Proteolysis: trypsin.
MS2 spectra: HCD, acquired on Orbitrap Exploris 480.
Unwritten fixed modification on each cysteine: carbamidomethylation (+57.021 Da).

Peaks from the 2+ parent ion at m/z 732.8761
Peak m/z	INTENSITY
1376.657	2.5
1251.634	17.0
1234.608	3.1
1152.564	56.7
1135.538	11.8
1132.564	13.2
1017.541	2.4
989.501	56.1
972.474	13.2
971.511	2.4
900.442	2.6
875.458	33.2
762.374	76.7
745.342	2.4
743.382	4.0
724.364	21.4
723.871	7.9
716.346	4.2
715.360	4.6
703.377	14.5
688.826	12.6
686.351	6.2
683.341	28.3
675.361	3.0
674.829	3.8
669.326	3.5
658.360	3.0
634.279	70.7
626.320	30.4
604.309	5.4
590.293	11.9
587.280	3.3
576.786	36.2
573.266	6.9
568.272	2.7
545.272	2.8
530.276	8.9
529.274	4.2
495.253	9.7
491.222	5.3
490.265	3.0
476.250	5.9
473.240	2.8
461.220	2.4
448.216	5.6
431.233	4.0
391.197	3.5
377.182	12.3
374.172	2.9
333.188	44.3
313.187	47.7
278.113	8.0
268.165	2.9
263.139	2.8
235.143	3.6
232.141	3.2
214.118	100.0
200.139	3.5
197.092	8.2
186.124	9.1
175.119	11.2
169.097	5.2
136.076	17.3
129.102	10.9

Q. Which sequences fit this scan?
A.
  VNVYNIKGEDTGR, probability 99%

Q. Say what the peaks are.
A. 175.119: y(1), 232.141: y(2), 333.188: y(3), 448.216: y(4), 634.279: y(6), 762.374: y(7), 875.458: y(8), 989.501: y(9), 495.253: y(9)^2, 1152.564: y(10), 576.786: y(10)^2, 1251.634: y(11), 626.320: y(11)^2, 683.341: y(12)^2, 214.118: b(2), 313.187: b(3), 476.250: b(4), 590.293: b(5), 703.377: b(6), 1017.541: b(9), 1132.564: b(10), 745.342: y(7)-NH3, 972.474: y(9)-NH3, 1135.538: y(10)-NH3, 568.272: y(10)-NH3^2, 1234.608: y(11)-NH3, 674.829: y(12)-NH3^2, 197.092: b(2)-NH3, 573.266: b(5)-NH3, 686.351: b(6)-NH3, 186.124: a(2), 723.871: prec-H2O^2, 724.364: prec-NH3^2, 235.143: internal-VY-CO, 263.139: internal-VY, 278.113: internal-YN, 377.182: internal-NVY, 391.197: internal-YNI, 490.265: internal-VYNI, 491.222: internal-NVYN, 136.076: imm Y

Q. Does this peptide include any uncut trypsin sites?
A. Cleavage did not occur after K7; the total is 1.

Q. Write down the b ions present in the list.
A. b2, b3, b4, b5, b6, b9 and b10.